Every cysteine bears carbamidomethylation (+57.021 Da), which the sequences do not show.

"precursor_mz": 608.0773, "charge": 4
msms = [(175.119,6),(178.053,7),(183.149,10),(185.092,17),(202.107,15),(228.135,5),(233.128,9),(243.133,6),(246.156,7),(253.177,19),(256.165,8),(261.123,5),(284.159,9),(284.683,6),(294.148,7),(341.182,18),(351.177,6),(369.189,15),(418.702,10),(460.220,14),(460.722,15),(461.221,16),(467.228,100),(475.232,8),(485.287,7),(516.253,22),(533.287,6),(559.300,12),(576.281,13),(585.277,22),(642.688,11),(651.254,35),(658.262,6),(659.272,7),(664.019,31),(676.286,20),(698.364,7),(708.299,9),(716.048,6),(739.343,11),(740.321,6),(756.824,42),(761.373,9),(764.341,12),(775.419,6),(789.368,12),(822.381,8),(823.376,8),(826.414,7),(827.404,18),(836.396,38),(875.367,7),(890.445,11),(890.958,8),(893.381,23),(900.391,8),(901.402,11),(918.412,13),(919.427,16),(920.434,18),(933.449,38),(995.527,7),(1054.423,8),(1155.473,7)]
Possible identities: {"[Acetyl]-AAVGVPIKLLHEGEGHGVTVEM[Oxidation]K": "90%"}
Molecular formula: C107H177N29O33S
Precursor mass error: +0.7 ppm
Explained intensity: 12%
Bonds covered: 6 of 22
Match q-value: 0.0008
Taxon: Ectocarpus siliculosus
Precursor neutral mass: 2428.280 Da
Peak annotations: {"b2": 185.092, "a3": 256.165, "b3": 284.159, "y2": 294.148, "b4": 341.182, "y18+++": 664.019, "y20+++": 716.048, "y15++": 826.414, "y18++": 995.527}

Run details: This one is from Ectocarpus siliculosus. Sample conditions: strain: Ec32; material: histones from isolated nuclei; extract: acid-extracted histones, SDS-PAGE gel band, protease digest. Proteins were subjected to digestion with trypsin. Which instrument and fragmentation? Q Exactive HF-X and HCD.